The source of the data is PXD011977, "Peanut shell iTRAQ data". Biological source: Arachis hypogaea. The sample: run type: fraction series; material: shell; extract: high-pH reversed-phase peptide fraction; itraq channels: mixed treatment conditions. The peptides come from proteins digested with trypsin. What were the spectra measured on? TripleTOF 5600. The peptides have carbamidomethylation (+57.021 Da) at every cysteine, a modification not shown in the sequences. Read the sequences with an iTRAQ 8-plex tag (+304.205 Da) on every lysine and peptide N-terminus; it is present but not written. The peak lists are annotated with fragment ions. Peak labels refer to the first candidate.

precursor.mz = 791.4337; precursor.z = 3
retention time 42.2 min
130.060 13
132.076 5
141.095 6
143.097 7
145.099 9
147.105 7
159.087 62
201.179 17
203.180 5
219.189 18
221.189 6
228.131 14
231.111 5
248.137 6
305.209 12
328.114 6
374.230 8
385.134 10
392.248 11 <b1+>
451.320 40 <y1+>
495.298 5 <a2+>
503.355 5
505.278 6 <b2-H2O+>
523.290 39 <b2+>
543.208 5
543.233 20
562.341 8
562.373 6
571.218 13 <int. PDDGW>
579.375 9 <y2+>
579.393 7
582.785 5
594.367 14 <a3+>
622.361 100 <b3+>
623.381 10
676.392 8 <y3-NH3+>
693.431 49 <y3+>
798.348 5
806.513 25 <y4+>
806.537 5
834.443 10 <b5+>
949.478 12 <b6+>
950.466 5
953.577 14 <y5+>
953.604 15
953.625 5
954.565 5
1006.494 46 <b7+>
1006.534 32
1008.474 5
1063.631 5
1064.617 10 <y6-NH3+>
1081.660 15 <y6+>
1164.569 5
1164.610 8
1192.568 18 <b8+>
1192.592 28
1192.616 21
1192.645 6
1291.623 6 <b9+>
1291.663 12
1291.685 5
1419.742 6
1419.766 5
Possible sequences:
1) SMVPDDGWVQFLNQK: near certain, 99%
Modified residues: only the fixed ones | Molecular formula: C93[13C]14H166N26[15N]2O30S | Calculated mass: 2371.2456 Da | Explained intensity: 49% | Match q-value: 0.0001 | Measured neutral mass: 2371.279 Da | Residues the ladder does not order: P4-D5